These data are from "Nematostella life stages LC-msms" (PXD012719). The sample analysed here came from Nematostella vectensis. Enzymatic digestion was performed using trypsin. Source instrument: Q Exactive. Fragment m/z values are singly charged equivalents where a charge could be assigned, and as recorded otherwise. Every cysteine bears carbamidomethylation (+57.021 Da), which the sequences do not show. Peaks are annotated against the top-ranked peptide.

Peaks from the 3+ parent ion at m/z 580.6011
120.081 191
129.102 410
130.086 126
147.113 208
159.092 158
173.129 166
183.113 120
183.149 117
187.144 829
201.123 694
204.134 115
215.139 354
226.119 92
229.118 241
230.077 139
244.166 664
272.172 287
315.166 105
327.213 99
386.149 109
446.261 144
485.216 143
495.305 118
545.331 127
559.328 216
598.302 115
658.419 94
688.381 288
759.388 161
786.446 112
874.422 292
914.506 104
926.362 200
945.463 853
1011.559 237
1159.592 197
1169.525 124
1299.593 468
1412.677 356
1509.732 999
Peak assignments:
y_1 +K: 147.113
y_2 +P: 244.166
y_10: 1169.525
b_2 +DL: 229.118
y_1-H2O: 129.102
y_1-NH3: 130.086
a_2: 201.123
Possible identities: {"DLDNICEGEVHVDPK": "probable"}
Monoisotopic mass: 1738.7832 Da
Protein: K Homology domain-containing protein (NEMVEDRAFT_v1g211503, A7SFJ6)
Protein positions: 695-709
Taxon: Nematostella vectensis
Measured neutral mass: 1738.781 Da
Order not shown by the fragments: D1-L2, D3-I5, C6-D13